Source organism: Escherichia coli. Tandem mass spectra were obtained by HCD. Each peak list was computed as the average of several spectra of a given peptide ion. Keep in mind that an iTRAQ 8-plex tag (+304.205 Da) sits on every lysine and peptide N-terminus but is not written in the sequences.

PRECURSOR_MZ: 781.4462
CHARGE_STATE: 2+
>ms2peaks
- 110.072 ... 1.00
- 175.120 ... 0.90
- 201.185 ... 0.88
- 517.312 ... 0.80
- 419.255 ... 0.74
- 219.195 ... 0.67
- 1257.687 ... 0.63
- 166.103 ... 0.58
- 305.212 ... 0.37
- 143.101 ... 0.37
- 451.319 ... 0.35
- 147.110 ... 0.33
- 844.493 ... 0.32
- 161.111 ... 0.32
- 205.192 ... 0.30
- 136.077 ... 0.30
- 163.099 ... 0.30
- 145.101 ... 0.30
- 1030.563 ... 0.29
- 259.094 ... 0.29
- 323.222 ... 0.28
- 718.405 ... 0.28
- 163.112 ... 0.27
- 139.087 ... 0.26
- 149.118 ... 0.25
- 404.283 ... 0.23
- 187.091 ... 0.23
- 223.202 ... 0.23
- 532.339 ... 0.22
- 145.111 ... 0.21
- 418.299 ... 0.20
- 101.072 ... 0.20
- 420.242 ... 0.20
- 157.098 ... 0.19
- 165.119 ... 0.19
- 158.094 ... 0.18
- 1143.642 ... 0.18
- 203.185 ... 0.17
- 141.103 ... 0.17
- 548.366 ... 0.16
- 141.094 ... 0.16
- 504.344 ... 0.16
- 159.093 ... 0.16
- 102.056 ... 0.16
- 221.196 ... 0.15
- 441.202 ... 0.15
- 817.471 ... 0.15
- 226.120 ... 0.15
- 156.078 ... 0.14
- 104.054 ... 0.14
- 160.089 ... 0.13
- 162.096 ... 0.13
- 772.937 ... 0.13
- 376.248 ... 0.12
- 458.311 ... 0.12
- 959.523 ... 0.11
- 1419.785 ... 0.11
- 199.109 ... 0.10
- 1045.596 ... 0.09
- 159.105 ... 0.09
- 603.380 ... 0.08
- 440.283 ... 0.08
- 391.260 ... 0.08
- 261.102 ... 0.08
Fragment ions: 175.12 -> y(1), 517.31 -> y(5), 419.26 -> b(1), 305.21 -> cleaved tag, 844.49 -> y(8), 1030.56 -> y(10), 718.41 -> b(4), 532.34 -> b(2), 158.09 -> y(1)-NH3, 1143.64 -> y(11), 504.34 -> a(2), 817.47 -> b(5), 772.94 -> parent-NH3^2+, 959.52 -> y(9), 1045.60 -> b(7), 603.38 -> b(3), 391.26 -> a(1)
Putative peptide: NIADVLDATVAR - very strong
Monoisotopic mass: 1560.8778 Da
Protein: Replicative DNA helicase DnaB (dnaB, P0ACB0)
Protein's organism: Escherichia coli
Order taken from the database: L6-D7, A8-A11